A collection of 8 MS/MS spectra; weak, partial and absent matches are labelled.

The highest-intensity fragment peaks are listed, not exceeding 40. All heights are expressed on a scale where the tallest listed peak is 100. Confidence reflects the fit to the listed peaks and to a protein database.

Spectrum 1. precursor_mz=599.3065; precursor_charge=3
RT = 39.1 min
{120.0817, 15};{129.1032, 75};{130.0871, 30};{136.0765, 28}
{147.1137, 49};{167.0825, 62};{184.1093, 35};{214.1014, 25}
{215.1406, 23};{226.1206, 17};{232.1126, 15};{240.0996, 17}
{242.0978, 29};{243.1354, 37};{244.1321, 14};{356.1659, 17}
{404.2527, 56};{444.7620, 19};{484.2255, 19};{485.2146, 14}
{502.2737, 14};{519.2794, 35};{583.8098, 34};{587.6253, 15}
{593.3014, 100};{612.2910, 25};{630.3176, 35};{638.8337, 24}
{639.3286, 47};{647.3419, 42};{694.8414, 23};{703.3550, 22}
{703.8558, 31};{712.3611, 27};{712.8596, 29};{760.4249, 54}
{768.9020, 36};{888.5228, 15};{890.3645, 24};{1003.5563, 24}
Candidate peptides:
1. QMLEQYDKLQDGSIK | high
Bond coverage: 10 of 14; Source protein: Protein-L-isoaspartate(D-aspartate) O-methyltransferase (PCMT1, P22061); Measured neutral mass: 1794.898 Da
Annotated peaks:
{120.0817, 15} = ?;{129.1032, 75} = y1-H2O;{130.0871, 30} = y1-NH3;{136.0765, 28} = immonium Y
{147.1137, 49} = y1;{167.0825, 62} = ?;{184.1093, 35} = ?;{214.1014, 25} = ?
{215.1406, 23} = LE-CO internal;{226.1206, 17} = ?;{232.1126, 15} = a2;{240.0996, 17} = ?
{242.0978, 29} = b2-H2O;{243.1354, 37} = LE internal;{244.1321, 14} = DK internal;{356.1659, 17} = b3-NH3
{404.2527, 56} = y4;{444.7620, 19} = y8^2+;{484.2255, 19} = b4-H2O;{485.2146, 14} = b4-NH3
{502.2737, 14} = y9^2+;{519.2794, 35} = y5;{583.8098, 34} = y10^2+;{587.6253, 15} = ?
{593.3014, 100} = prec-H2O^3+;{612.2910, 25} = b5-H2O;{630.3176, 35} = y6-NH3;{638.8337, 24} = y11-H2O^2+
{639.3286, 47} = y11-NH3^2+;{647.3419, 42} = y6;{694.8414, 23} = ?;{703.3550, 22} = y12-H2O^2+
{703.8558, 31} = y12-NH3^2+;{712.3611, 27} = y12^2+;{712.8596, 29} = y12^2+ isotope;{760.4249, 54} = y7
{768.9020, 36} = y13^2+;{888.5228, 15} = y8;{890.3645, 24} = ?;{1003.5563, 24} = y9

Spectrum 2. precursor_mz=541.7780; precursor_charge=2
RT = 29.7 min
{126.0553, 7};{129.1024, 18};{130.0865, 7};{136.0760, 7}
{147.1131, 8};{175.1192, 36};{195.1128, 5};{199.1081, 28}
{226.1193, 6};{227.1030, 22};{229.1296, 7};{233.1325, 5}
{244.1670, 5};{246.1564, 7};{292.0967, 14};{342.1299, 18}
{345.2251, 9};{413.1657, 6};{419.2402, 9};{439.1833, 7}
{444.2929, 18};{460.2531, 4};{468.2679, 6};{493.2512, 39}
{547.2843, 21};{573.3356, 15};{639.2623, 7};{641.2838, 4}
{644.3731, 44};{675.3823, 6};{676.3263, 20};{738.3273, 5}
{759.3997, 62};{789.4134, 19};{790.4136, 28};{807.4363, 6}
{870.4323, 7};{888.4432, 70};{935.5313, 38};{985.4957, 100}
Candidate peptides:
1. PPEDAEVVAR | high
Bond coverage: 9 of 9; Source protein: Obscurin (OBSCN, Q5VST9); Measured neutral mass: 1081.541 Da
Annotated peaks:
{126.0553, 7} = ?;{129.1024, 18} = ?;{130.0865, 7} = ?;{136.0760, 7} = ?
{147.1131, 8} = ?;{175.1192, 36} = y1;{195.1128, 5} = b2;{199.1081, 28} = PE-CO internal
{226.1193, 6} = ?;{227.1030, 22} = PE internal;{229.1296, 7} = y2-NH3;{233.1325, 5} = ?
{244.1670, 5} = ?;{246.1564, 7} = y2;{292.0967, 14} = ?;{342.1299, 18} = PED internal
{345.2251, 9} = y3;{413.1657, 6} = PEDA internal;{419.2402, 9} = ?;{439.1833, 7} = b4
{444.2929, 18} = y4;{460.2531, 4} = ?;{468.2679, 6} = ?;{493.2512, 39} = y9^2+
{547.2843, 21} = ?;{573.3356, 15} = y5;{639.2623, 7} = b6;{641.2838, 4} = ?
{644.3731, 44} = y6;{675.3823, 6} = ?;{676.3263, 20} = ?;{738.3273, 5} = b7
{759.3997, 62} = y7;{789.4134, 19} = ?;{790.4136, 28} = ?;{807.4363, 6} = ?
{870.4323, 7} = y8-H2O;{888.4432, 70} = y8;{935.5313, 38} = ?;{985.4957, 100} = y9

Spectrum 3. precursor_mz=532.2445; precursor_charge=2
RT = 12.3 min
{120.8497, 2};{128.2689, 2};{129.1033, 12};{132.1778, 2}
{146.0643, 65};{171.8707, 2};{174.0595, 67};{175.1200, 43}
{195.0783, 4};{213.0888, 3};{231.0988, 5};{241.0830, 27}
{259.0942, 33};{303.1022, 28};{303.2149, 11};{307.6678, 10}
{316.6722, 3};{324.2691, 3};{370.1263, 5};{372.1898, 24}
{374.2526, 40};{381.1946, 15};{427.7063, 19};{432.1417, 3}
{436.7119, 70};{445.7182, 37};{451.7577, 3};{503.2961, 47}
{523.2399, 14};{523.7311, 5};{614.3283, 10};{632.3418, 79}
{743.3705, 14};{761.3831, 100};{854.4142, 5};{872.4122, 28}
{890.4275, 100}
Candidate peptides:
1. [+42.0106]-MEEEEAKR | high
Bond coverage: 7 of 7; Source protein: Sodium/calcium exchanger 3 (SLC8A3, P57103); Measured neutral mass: 1062.474 Da
Annotated peaks:
{120.8497, 2} = ?;{128.2689, 2} = ?;{129.1033, 12} = ?;{132.1778, 2} = ?
{146.0643, 65} = a1;{171.8707, 2} = ?;{174.0595, 67} = b1;{175.1200, 43} = y1
{195.0783, 4} = ?;{213.0888, 3} = ?;{231.0988, 5} = EE-CO internal;{241.0830, 27} = EE-H2O internal
{259.0942, 33} = EE internal;{303.1022, 28} = b2;{303.2149, 11} = y2;{307.6678, 10} = y5-H2O^2+
{316.6722, 3} = y5^2+;{324.2691, 3} = ?;{370.1263, 5} = ?;{372.1898, 24} = y6-H2O^2+
{374.2526, 40} = y3;{381.1946, 15} = y6^2+;{427.7063, 19} = ?;{432.1417, 3} = b3
{436.7119, 70} = y7-H2O^2+;{445.7182, 37} = y7^2+;{451.7577, 3} = ?;{503.2961, 47} = y4
{523.2399, 14} = prec-H2O^2+;{523.7311, 5} = prec-NH3^2+;{614.3283, 10} = y5-H2O;{632.3418, 79} = y5
{743.3705, 14} = y6-H2O;{761.3831, 100} = y6;{854.4142, 5} = ?;{872.4122, 28} = y7-H2O
{890.4275, 100} = y7

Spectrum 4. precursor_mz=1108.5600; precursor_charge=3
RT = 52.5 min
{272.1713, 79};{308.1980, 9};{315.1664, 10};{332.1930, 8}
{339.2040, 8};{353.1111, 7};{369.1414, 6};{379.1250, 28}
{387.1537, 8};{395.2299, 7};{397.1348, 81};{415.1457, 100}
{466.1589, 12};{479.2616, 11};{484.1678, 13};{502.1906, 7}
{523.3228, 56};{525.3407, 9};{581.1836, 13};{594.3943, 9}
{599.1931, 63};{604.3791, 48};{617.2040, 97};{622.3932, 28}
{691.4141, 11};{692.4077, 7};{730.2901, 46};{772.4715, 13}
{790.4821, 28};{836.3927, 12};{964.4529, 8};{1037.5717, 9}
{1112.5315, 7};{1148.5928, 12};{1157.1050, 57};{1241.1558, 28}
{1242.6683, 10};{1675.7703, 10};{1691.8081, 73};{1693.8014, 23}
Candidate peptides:
1. [-17.0265]-QDSTSDLIPAPPLSKVPLQQNFQDNQFQGK | fairly high
Bond coverage: 10 of 29; Source protein: Neutrophil gelatinase-associated lipocalin (LCN2, P80188); Measured neutral mass: 3322.658 Da
Annotated peaks:
{272.1713, 79} = ?;{308.1980, 9} = PPL internal;{315.1664, 10} = y3-NH3;{332.1930, 8} = y3
{339.2040, 8} = PLQ internal;{353.1111, 7} = ?;{369.1414, 6} = ?;{379.1250, 28} = ?
{387.1537, 8} = a4;{395.2299, 7} = PPLS internal;{397.1348, 81} = b4-H2O;{415.1457, 100} = b4
{466.1589, 12} = ?;{479.2616, 11} = y4;{484.1678, 13} = b5-H2O;{502.1906, 7} = ?
{523.3228, 56} = PPLSK internal;{525.3407, 9} = PLSKV internal;{581.1836, 13} = ?;{594.3943, 9} = ?
{599.1931, 63} = b6-H2O;{604.3791, 48} = ?;{617.2040, 97} = b6;{622.3932, 28} = PPLSKV internal
{691.4141, 11} = ?;{692.4077, 7} = ?;{730.2901, 46} = b7;{772.4715, 13} = ?
{790.4821, 28} = ?;{836.3927, 12} = y7;{964.4529, 8} = y8;{1037.5717, 9} = ?
{1112.5315, 7} = ?;{1148.5928, 12} = y20-NH3^2+;{1157.1050, 57} = y20^2+;{1241.1558, 28} = y22^2+
{1242.6683, 10} = ?;{1675.7703, 10} = ?;{1691.8081, 73} = y14;{1693.8014, 23} = ?

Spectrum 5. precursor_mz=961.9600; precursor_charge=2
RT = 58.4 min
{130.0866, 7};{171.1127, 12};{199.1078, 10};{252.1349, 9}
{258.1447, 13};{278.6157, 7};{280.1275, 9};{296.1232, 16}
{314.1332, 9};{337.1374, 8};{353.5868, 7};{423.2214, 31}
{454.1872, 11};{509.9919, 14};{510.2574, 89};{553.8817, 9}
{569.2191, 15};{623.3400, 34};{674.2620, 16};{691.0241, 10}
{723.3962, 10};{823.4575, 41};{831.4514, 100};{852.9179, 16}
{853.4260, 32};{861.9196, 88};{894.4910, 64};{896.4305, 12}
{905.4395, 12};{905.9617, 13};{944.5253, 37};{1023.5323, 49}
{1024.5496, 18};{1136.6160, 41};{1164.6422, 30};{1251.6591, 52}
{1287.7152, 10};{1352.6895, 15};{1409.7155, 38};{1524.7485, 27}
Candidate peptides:
1. [+42.0106]-ASPTDGTDLEASLLSFEK | high
Bond coverage: 13 of 17; Source protein: Protein lin-52 homolog (LIN52, Q52LA3); Measured neutral mass: 1921.905 Da
Annotated peaks:
{130.0866, 7} = y1-NH3;{171.1127, 12} = PT-CO internal;{199.1078, 10} = PT internal;{252.1349, 9} = ?
{258.1447, 13} = y2-H2O;{278.6157, 7} = ?;{280.1275, 9} = b3-H2O;{296.1232, 16} = PTD-H2O internal
{314.1332, 9} = PTD internal;{337.1374, 8} = ?;{353.5868, 7} = ?;{423.2214, 31} = y3
{454.1872, 11} = ?;{509.9919, 14} = ?;{510.2574, 89} = y4;{553.8817, 9} = ?
{569.2191, 15} = ?;{623.3400, 34} = y5;{674.2620, 16} = ?;{691.0241, 10} = ?
{723.3962, 10} = ?;{823.4575, 41} = y7;{831.4514, 100} = ?;{852.9179, 16} = y16-H2O^2+
{853.4260, 32} = y16-H2O^2+ isotope;{861.9196, 88} = y16^2+;{894.4910, 64} = y8;{896.4305, 12} = y17-H2O^2+
{905.4395, 12} = y17^2+;{905.9617, 13} = ?;{944.5253, 37} = ?;{1023.5323, 49} = y9
{1024.5496, 18} = ?;{1136.6160, 41} = y10;{1164.6422, 30} = ?;{1251.6591, 52} = y11
{1287.7152, 10} = ?;{1352.6895, 15} = y12;{1409.7155, 38} = y13;{1524.7485, 27} = y14

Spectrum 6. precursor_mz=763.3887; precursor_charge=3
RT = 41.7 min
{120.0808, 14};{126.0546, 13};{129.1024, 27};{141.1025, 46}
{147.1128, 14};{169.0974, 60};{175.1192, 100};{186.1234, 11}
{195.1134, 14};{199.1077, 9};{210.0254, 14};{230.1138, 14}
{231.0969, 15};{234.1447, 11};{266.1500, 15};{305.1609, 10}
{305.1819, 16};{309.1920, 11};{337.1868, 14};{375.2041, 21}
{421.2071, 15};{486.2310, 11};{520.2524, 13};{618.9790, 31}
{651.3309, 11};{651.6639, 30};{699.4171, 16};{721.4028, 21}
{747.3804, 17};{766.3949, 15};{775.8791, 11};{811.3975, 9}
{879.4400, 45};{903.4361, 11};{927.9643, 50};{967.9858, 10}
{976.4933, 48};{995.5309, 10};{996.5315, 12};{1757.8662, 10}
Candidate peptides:
1. PAPAPPPEPERPKEVEFDASK | high
Bond coverage: 9 of 20; Source protein: Myosin light chain 3 (MYL3, P08590); Measured neutral mass: 2287.144 Da
Annotated peaks:
{120.0808, 14} = immonium F;{126.0546, 13} = ?;{129.1024, 27} = y1-H2O;{141.1025, 46} = a2
{147.1128, 14} = y1;{169.0974, 60} = b2;{175.1192, 100} = ?;{186.1234, 11} = ?
{195.1134, 14} = PP internal;{199.1077, 9} = ?;{210.0254, 14} = ?;{230.1138, 14} = ?
{231.0969, 15} = ?;{234.1447, 11} = y2;{266.1500, 15} = b3;{305.1609, 10} = ?
{305.1819, 16} = y3;{309.1920, 11} = a4;{337.1868, 14} = b4;{375.2041, 21} = ?
{421.2071, 15} = PPPE internal;{486.2310, 11} = ?;{520.2524, 13} = ?;{618.9790, 31} = ?
{651.3309, 11} = ?;{651.6639, 30} = ?;{699.4171, 16} = ?;{721.4028, 21} = ?
{747.3804, 17} = ?;{766.3949, 15} = y13^2+;{775.8791, 11} = ?;{811.3975, 9} = ?
{879.4400, 45} = y15^2+;{903.4361, 11} = ?;{927.9643, 50} = y16^2+;{967.9858, 10} = y17-NH3^2+
{976.4933, 48} = y17^2+;{995.5309, 10} = ?;{996.5315, 12} = ?;{1757.8662, 10} = y15

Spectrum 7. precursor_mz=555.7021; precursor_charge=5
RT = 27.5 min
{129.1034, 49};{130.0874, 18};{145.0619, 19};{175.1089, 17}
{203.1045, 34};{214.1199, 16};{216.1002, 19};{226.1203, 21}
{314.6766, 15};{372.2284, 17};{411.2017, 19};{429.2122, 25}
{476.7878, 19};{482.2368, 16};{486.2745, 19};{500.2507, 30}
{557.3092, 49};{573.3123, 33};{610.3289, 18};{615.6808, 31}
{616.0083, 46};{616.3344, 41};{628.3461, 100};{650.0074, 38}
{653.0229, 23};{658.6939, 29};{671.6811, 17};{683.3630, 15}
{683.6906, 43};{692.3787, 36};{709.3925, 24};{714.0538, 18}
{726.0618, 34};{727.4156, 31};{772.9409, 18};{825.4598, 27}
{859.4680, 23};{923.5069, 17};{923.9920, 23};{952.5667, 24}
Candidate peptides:
1. KSGAAAAAVTTETAQHAQGAKPQVQPQK | fairly high
Bond coverage: 7 of 27; Source protein: Ferrochelatase, mitochondrial (FECH, P22830); Measured neutral mass: 2773.474 Da
Annotated peaks:
{129.1034, 49} = y1-H2O;{130.0874, 18} = y1-NH3;{145.0619, 19} = ?;{175.1089, 17} = ?
{203.1045, 34} = ?;{214.1199, 16} = AAA internal;{216.1002, 19} = SGA internal;{226.1203, 21} = ?
{314.6766, 15} = b8^2+;{372.2284, 17} = y3;{411.2017, 19} = ?;{429.2122, 25} = ?
{476.7878, 19} = y8^2+;{482.2368, 16} = ?;{486.2745, 19} = b6;{500.2507, 30} = ?
{557.3092, 49} = b7;{573.3123, 33} = ?;{610.3289, 18} = ?;{615.6808, 31} = ?
{616.0083, 46} = ?;{616.3344, 41} = ?;{628.3461, 100} = b8;{650.0074, 38} = ?
{653.0229, 23} = ?;{658.6939, 29} = ?;{671.6811, 17} = ?;{683.3630, 15} = b22^3+
{683.6906, 43} = ?;{692.3787, 36} = ?;{709.3925, 24} = ?;{714.0538, 18} = ?
{726.0618, 34} = ?;{727.4156, 31} = b9;{772.9409, 18} = ?;{825.4598, 27} = ?
{859.4680, 23} = ?;{923.5069, 17} = ?;{923.9920, 23} = ?;{952.5667, 24} = y8

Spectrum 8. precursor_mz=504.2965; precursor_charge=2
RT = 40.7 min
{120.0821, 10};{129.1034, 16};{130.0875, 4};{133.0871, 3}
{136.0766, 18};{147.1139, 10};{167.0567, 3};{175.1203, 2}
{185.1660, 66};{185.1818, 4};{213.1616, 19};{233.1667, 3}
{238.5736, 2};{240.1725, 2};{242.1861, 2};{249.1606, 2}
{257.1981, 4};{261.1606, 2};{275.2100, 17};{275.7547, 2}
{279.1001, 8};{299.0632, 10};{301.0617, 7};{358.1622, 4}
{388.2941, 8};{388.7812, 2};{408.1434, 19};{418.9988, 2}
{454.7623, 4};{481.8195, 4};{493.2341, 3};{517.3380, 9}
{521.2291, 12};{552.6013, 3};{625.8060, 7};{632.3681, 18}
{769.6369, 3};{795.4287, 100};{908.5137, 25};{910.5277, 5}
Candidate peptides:
1. VLYDELKK | low
2. VLYDEIKK | low
Measured neutral mass: 1006.578 Da
Annotated peaks (first sequence):
{120.0821, 10} = ?;{129.1034, 16} = y1-H2O;{130.0875, 4} = y1-NH3;{133.0871, 3} = ?
{136.0766, 18} = immonium Y;{147.1139, 10} = y1;{167.0567, 3} = ?;{175.1203, 2} = ?
{185.1660, 66} = a2;{185.1818, 4} = ?;{213.1616, 19} = b2;{233.1667, 3} = ?
{238.5736, 2} = ?;{240.1725, 2} = ?;{242.1861, 2} = LK internal;{249.1606, 2} = ?
{257.1981, 4} = y2-H2O;{261.1606, 2} = ?;{275.2100, 17} = y2;{275.7547, 2} = ?
{279.1001, 8} = YD internal;{299.0632, 10} = ?;{301.0617, 7} = ?;{358.1622, 4} = DEL internal
{388.2941, 8} = y3;{388.7812, 2} = ?;{408.1434, 19} = YDE internal;{418.9988, 2} = ?
{454.7623, 4} = y7^2+;{481.8195, 4} = ?;{493.2341, 3} = ?;{517.3380, 9} = y4
{521.2291, 12} = LYDE internal;{552.6013, 3} = ?;{625.8060, 7} = ?;{632.3681, 18} = y5
{769.6369, 3} = ?;{795.4287, 100} = y6;{908.5137, 25} = y7;{910.5277, 5} = ?

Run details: The sample was prepared from Homo sapiens. Fragmentation mode: HCD.